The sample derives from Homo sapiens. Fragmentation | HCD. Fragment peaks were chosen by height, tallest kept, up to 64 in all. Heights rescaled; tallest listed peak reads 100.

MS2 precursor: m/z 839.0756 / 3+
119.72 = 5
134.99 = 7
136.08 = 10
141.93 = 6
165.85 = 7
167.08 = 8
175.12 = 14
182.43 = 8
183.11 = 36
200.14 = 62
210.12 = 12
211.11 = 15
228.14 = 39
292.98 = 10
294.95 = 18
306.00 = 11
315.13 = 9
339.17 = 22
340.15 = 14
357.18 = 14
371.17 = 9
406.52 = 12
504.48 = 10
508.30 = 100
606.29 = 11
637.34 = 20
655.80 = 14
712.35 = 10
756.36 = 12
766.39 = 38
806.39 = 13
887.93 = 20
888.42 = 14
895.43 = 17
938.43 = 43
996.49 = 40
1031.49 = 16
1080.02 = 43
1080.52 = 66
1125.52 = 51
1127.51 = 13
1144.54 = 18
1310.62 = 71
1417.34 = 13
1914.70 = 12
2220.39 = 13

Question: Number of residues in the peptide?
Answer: Residues: 22.

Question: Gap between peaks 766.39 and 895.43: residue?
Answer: A residue mass of 129.04, that of glutamate (E), matches the observed gap of 129.04.

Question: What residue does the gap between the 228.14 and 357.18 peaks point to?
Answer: The step is 129.04; glutamate (E) has residue mass 129.04 and matches it.

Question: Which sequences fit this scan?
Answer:
#1 QVEPSVTYTSLGQETEEEPHVR [0.99]

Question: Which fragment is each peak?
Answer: Imm-Y (136.08); y1 (175.12); a2 (200.14); b2-H2O (210.12); b2-NH3 (211.11); b2 (228.14); int(GQE) (315.13); b3-H2O (339.17); b3-NH3 (340.15); b3 (357.18); y4 (508.30); y5 (637.34); y11^2+ (655.80); y12^2+ (712.35); y6 (766.39); y14^2+ (806.39); y15^2+ (887.93); y7 (895.43); y16^2+ (938.43); y8 (996.49); y18^2+ (1031.49); y19^2+ (1080.02); y19^2+ iso1 (1080.52); y9 (1125.52); y20^2+ (1144.54); y11 (1310.62)

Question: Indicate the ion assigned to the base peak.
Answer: The identity of the m/z 508.30 peak is y4: the last 4 residues (PHVR), charge 1+.